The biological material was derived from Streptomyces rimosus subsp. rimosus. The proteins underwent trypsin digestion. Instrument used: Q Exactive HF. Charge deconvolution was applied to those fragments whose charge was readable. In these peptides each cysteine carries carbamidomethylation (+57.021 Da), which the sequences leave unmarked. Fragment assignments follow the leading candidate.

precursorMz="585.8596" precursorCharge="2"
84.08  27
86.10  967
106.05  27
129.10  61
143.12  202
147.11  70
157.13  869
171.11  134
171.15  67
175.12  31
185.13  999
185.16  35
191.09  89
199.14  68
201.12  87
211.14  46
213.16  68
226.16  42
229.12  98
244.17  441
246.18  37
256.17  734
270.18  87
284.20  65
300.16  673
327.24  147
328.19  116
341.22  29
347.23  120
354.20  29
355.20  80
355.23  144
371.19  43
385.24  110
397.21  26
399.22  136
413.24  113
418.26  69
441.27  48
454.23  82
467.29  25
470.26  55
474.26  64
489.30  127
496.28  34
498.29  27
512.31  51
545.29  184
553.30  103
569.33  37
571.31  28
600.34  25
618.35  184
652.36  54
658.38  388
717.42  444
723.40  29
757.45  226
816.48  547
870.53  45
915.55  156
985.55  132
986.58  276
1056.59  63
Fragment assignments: 147.11 = y1 +K; 246.18 = y2 +V; 347.23 = y3 +T; 418.26 = y4 +A; 489.30 = y5 +A; 618.35 = y6 +E; 717.42 = y7 +V; 816.48 = y8 +V; 915.55 = y9 +V; 986.58 = y10 +A; 185.13 = b2 +AL; 256.17 = b3 +A; 355.23 = b4 +V; 129.10 = y1-18; 600.34 = y6-18; 157.13 = a2; 327.24 = a4; 143.12 = AV-28 internal; 171.11 = AV internal; 171.15 = VV-28 internal; 199.14 = VV internal; 201.12 = TV internal; 229.12 = VE internal; 270.18 = AVV internal; 284.20 = LAV internal; 300.16 = VEA internal; 328.19 = VVE internal; 371.19 = VEAA internal; 399.22 = VVEA internal; 84.08 = imm. K-17; 86.10 = imm. L/I
Interpretation: ALAVVVEAATVK (prob. 0.99)
Molecular formula: C53H95N13O16
Mass error: +2.3 ppm
Bonds covered: 10 of 11
From protein: Trigger factor (tig, A0ABY3ZBJ6)
Position in protein: 414-425
Species: Streptomyces rimosus
Residues whose order the peaks leave open: A1-L2